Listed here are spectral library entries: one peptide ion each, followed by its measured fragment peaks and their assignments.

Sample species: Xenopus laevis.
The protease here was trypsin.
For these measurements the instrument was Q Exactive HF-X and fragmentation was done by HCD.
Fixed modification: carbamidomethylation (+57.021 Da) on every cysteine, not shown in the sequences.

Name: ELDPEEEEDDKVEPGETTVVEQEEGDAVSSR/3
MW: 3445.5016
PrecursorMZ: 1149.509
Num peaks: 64
129.1022 35
138.0547 37
168.0652 17
174.1599 30
175.1186 16 y1
197.1281 22
199.1082 10 int PE-28
201.1230 10 int TV
204.0863 36
215.1389 31 a2
225.1229 32 b2-18
227.1026 28 int PE
274.0915 15
284.1234 28 int EPG
284.1590 11
301.6313 43
340.1497 24 b3-18
349.1823 56 y3
356.1437 22 int PEE
366.1389 18
385.1693 14 int PGET
424.1818 11
448.2508 17 y4
450.1949 11
468.2072 18
488.2495 16
519.2882 40 y5
557.3020 11
567.2786 11
585.2871 12 int PGETTV
588.1984 11
614.2260 10 int PEEEE
634.3129 10 y6
691.3352 50 y7
716.3101 10
784.3245 12
796.3986 12
813.4000 12
820.3793 53 y8
843.3558 14
945.4421 38 y18^2
949.4226 56 y9
964.4725 24
972.3698 11
1060.4583 20 y10-17
1071.4462 21
1077.4805 58 y10
1188.5106 20 y11-18
1200.4918 27
1206.5194 100 y11
1273.6000 9
1305.5898 98 y12
1315.5154 18
1404.6630 20 y13
1428.5961 13 b12
1539.6227 15 b13-18
1540.6355 20 b13-18+i
1545.1772 27 y28^2
1557.6411 39 b13
1603.1938 14
1606.7534 23 y15
1889.8633 15 y18
3351.8774 11
3363.4536 11
Est. probability: 99%

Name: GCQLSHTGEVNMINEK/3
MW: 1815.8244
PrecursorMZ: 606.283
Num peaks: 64
101.0712 100 Q immonium
102.0553 10 E immonium
104.0531 17 M immonium
110.0715 53 H immonium
112.0872 10
120.0809 11
129.1023 64 y1-18
130.0863 16 y1-17
133.0431 18 C(cam) immonium
136.0757 17
147.1127 47 y1
156.0768 10
157.0974 9
175.1188 9
190.0646 37 a2
197.1034 10 int SH-28
197.1282 9
199.1075 14
201.0329 49
214.1548 14
214.7226 22
218.0594 67 b2
225.0986 38 int SH
227.1021 9
235.0857 9
240.1339 9
244.0923 12 int NE
244.1655 23
258.1453 19 y2-18
276.1551 21 y2
301.6387 17
317.1824 9
318.1857 9
346.1179 16 b3
363.1855 13
373.1713 22 y3-17
390.1982 71 y3
464.2636 20
478.2118 12
495.2362 12
503.2816 36 y4
550.2627 10
588.2615 12
589.2465 20
591.7519 17
627.7995 12
634.3223 29 y5
636.3049 8 y11^2
636.8088 10 y11^2+i
670.8172 13 y12-18^2
679.8239 12 y12^2
748.3646 43 y6
782.8800 17
783.3710 8
791.3855 19 y14-18^2
791.8845 40 y14-17^2
847.4336 12 y7
942.4366 9
949.4410 11
969.4365 19
970.3981 25 b9
986.4940 8
1033.5021 30 y9
1134.5410 24 y10
Est. probability: 99%

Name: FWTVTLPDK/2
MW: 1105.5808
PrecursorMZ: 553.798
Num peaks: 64
101.0712 4
101.4329 5
102.0550 8
109.8598 4
110.0712 7
120.0807 97 F immonium
122.4846 4
129.1021 34 y1-18
130.0650 32
130.0862 8 y1-17
132.0809 10
136.0756 18
147.0915 6
147.1128 22 y1
155.1176 5
155.1677 5
159.0913 24 W immonium
160.2963 4
170.0598 4
173.1284 6 int TV-28
174.1601 11
175.0865 77
175.0952 5
175.1185 6
187.0865 17
187.1434 6 int TL-28
188.0699 5
195.0761 5
197.1284 6 int TL-18
201.1230 9 int TV
213.0869 8 int PD
213.4035 4
213.4161 6
213.4284 29
213.4434 9
215.1387 9 int TL
235.1081 6
262.1390 7 y2
284.1601 9 int TVT-18
294.1821 5
300.1178 5
301.6375 26
302.1711 13 int TVT
305.5174 4
306.1597 35 a2
334.1548 16 b2
359.1912 100 y3
378.2168 7 y7-18^2
385.2559 5
413.0200 5
454.2613 4 y4-18
472.2742 9 y4
482.2062 7
485.2586 5
573.3207 21 y5
576.2489 5
601.3328 5
611.3020 10
660.4145 5
672.3920 11 y6
735.5531 5
773.4392 51 y7
959.5139 7 y8
1111.0892 5
Est. probability: 99%

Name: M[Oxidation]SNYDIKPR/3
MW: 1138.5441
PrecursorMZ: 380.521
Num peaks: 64
102.0550 8
110.0714 15
112.0868 8 R-17 immonium
120.0807 28
129.1021 100
130.0860 27
131.1176 23
133.0603 9
136.0753 33 Y immonium
147.1125 74
153.1017 8
159.0758 8
173.1279 11
175.1186 31 y1
187.0706 7
199.1436 6
200.1386 6
201.1052 7
201.1229 34
207.1123 16
212.0658 7
213.5668 25
218.1494 20
225.1228 8
235.1070 9
241.0813 7
242.1489 14
242.1857 6
257.1786 33 y4^2
259.0916 9
260.1961 40
272.1709 70 y2
301.6380 15
303.5884 7
304.1604 8
312.5942 10
314.6906 7 y5^2
345.2117 6
350.6425 6
357.2480 7
361.1816 10
369.2231 9
370.1219 8
371.2274 6
387.1486 9
389.2374 6
392.2076 16
396.2229 13 y6^2
400.2661 22 y3
447.7243 9
456.7286 39
460.2514 8
468.2793 6
500.2697 13
501.7527 8
513.3503 17 y4
518.2806 37
532.3071 6
573.3328 10
628.3280 23
628.3752 18 y5
629.3129 57
646.3380 54
663.3480 10
Est. probability: 99%